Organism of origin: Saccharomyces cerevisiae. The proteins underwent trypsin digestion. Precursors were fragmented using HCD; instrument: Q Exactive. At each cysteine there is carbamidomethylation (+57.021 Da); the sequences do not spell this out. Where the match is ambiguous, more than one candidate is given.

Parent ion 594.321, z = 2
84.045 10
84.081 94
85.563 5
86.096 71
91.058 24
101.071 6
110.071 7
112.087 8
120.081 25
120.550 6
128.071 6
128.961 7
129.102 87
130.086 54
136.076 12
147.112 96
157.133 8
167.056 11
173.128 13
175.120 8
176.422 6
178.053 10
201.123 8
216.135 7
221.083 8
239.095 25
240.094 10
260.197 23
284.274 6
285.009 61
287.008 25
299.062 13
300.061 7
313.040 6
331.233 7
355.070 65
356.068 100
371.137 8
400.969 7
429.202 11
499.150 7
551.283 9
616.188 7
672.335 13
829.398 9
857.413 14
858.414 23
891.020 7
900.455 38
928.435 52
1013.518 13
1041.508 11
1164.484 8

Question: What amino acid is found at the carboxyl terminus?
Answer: Lysine (K)

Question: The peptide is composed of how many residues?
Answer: Number of residues: 11.

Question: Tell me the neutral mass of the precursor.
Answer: 1186.627 Da [(m/z − 1.00728) × 2].

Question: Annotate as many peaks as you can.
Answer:
147.112 y1 +K
260.197 y2 +L
331.233 y3 +A
201.123 b2 +SI
672.335 b6
857.413 b8 +GQ
429.202 b8 2+
928.435 b9 +A
129.102 y1-H2O
130.086 y1-NH3
173.128 a2
900.455 a9
84.045 imm(E-H2O)
84.081 imm(K-NH3)
86.096 imm(L/I)
101.071 imm(Q)
112.087 imm(R-NH3)

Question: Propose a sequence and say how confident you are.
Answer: SIREGEGQALK
Conf.: 0.98
Also possible: none

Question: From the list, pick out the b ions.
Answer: b2, b6, b8 and b9.